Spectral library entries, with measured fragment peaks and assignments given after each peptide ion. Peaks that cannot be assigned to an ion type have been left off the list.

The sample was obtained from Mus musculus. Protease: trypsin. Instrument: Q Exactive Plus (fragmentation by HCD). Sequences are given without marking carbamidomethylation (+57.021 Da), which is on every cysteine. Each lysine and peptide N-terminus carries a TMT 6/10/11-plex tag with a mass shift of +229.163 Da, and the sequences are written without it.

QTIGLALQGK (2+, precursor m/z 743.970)
-----
230.17 1.00 "whole tag"
330.23 0.18 "a1"
358.23 0.41 "b1"
376.27 0.21 "y1"
431.28 0.07 "a2"
433.30 0.27 "y2"
459.27 0.35 "b2"
544.33 0.05 "y3-NH3"
544.36 0.05 "a3"
561.35 0.17 "y3"
572.36 0.14 "b3"
629.38 0.23 "b4"
674.44 0.14 "y4"
735.46 0.10 "prec-NH3^2"
813.50 0.21 "b6"
858.56 0.06 "y6"
915.58 0.19 "y7"
926.58 0.08 "b7"
1028.66 0.07 "y8"
1054.64 0.07 "b8"
1129.71 0.10 "y9"
-----
Conf.: 0.99

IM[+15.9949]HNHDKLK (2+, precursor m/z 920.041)
-----
230.17 0.39 "whole tag"
315.26 0.20 "a1"
343.25 0.13 "b1"
376.27 0.12 "y1"
426.29 0.08 "b2-CH4SO"
489.36 0.04 "y2"
490.29 0.04 "b2"
563.35 0.04 "b3-CH4SO"
606.87 0.03 "y6^2"
675.40 0.04 "y7^2"
677.39 0.05 "b4-CH4SO"
716.92 0.10 "y8-CH4SO^2"
748.92 0.02 "y8^2"
846.61 0.21 "y3"
888.04 1.00 "prec-CH4SO^2"
929.47 0.12 "b6-CH4SO"
961.64 0.06 "y4"
993.47 0.04 "b6"
1098.70 0.06 "y5"
1212.74 0.05 "y6"
1349.80 0.03 "y7"
1432.83 0.03 "y8-CH4SO"
-----
Conf.: 0.99

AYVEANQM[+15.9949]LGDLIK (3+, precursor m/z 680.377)
-----
101.07 0.07 "immonium Q"
102.05 0.07 "immonium E"
186.09 0.14 "internal AN"
230.17 0.32 "whole tag"
243.11 0.09 "internal NQ"
286.14 0.13 "internal LGD"
301.21 0.16 "b1"
376.27 1.00 "y1"
433.17 0.05 "internal M[+15.9949]LGD"
464.27 0.33 "b2"
489.36 0.65 "y2"
535.34 0.06 "a3"
563.34 0.46 "b3"
602.44 0.37 "y3"
664.38 0.06 "a4"
692.38 0.74 "b4"
717.47 0.15 "y4"
745.40 0.05 "b5-H2O"
763.41 0.39 "b5"
774.49 0.42 "y5"
877.46 0.24 "b6"
887.57 0.17 "y6"
1005.51 0.12 "b7"
-----
Conf.: 0.99

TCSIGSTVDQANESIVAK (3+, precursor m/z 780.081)
-----
173.13 0.08 "internal SI-CO"
186.09 0.08 "internal AN"
201.12 0.07 "internal SI"
230.17 0.60 "whole tag"
244.09 0.31 "internal DQ"
315.13 0.11 "internal DQA"
376.27 0.74 "y1"
447.31 0.94 "y2"
491.25 0.08 "b2"
546.38 1.00 "y3"
578.28 0.23 "b3"
659.46 0.22 "y4"
663.37 0.10 "a4"
691.36 0.30 "b4"
746.49 0.31 "y5"
748.38 0.23 "b5"
817.40 0.08 "b6-H2O"
835.41 0.20 "b6"
875.54 0.07 "y6"
918.45 0.24 "b7-H2O"
936.46 0.28 "b7"
989.58 0.09 "y7"
1017.52 0.08 "b8-H2O"
1035.53 0.17 "b8"
1150.56 0.21 "b9"
1278.62 0.09 "b10"
1349.65 0.07 "b11"
-----
Conf.: 0.99

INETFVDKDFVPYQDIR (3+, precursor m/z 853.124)
-----
120.08 0.11 "immonium F"
136.08 0.05 "immonium Y"
158.09 0.05 "y1-NH3"
175.12 0.28 "y1"
230.17 0.53 "whole tag"
233.13 0.05 "internal PY-CO"
261.12 0.05 "internal PY"
271.17 0.06 "y2-NH3"
288.20 1.00 "y2"
315.26 0.10 "a1"
343.25 0.11 "b1"
389.18 0.04 "internal PYQ"
457.29 0.05 "b2"
473.29 0.04 "internal DK"
504.21 0.08 "internal PYQD"
586.34 0.07 "b3"
687.38 0.06 "b4"
755.41 0.10 "y10^2"
760.92 0.21 "b9^2"
791.40 0.12 "y6"
834.45 0.15 "b5"
883.98 0.09 "b11^2"
884.49 0.13 "b11^2 13C"
1037.53 0.10 "y8"
1048.54 0.10 "b7"
1135.59 0.06 "b15^2"
1136.08 0.12 "b15^2 13C"
-----
Conf.: 0.99